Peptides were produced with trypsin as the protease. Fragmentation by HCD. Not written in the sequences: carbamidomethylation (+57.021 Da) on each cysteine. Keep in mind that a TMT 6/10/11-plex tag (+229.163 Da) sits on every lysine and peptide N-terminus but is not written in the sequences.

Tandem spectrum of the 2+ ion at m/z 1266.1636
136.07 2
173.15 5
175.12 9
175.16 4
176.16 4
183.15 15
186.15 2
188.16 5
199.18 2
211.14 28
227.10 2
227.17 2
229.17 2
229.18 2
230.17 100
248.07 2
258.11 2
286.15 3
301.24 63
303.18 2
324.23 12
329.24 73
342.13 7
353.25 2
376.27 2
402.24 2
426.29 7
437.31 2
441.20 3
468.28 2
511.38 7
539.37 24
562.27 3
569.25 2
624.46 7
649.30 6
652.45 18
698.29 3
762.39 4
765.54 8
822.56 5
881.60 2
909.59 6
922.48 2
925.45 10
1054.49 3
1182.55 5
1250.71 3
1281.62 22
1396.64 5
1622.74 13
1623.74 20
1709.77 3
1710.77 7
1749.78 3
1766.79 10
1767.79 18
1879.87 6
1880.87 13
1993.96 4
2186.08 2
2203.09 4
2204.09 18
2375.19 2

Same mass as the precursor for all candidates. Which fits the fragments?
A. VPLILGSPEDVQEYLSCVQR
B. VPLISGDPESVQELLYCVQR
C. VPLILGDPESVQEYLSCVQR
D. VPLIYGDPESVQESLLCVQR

Candidate A, VPLILGSPEDVQEYLSCVQR. Per candidate, the matched b and y ions number 24 for A, 11 for B, 21 for C and 10 for D.

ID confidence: 99%
Fragment annotation: 136.07 Y immonium, 175.12 y1+, 183.15 int(PL-CO), 199.18 int(LI-CO), 211.14 int(PL), 227.10 int(PE), 227.17 int(LI), 230.17 tag ion, 248.07 int(SC), 258.11 int(QE), 286.15 y2-NH3+, 301.24 a1+, 303.18 y2+, 324.23 int(PLI), 329.24 b1+, 342.13 int(PED), 402.24 y3+, 426.29 b2+, 437.31 int(PLIL), 441.20 int(PEDV), 511.38 a3+, 539.37 b3+, 562.27 y4+, 569.25 int(PEDVQ), 624.46 a4+, 649.30 y5+, 652.45 b4+, 698.29 int(PEDVQE), 762.39 y6+, 765.54 b5+, 822.56 b6+, 881.60 a7+, 909.59 b7+, 925.45 y7+, 1054.49 y8+, 1182.55 y9+, 1250.71 b10+, 1281.62 y10+, 1396.64 y11+, 1622.74 y13+, 1623.74 y13+ iso1, 1709.77 y14+, 1749.78 y15-NH3+, 1766.79 y15+, 1767.79 y15+ iso1, 1879.87 y16+, 2186.08 y19-NH3+, 2203.09 y19+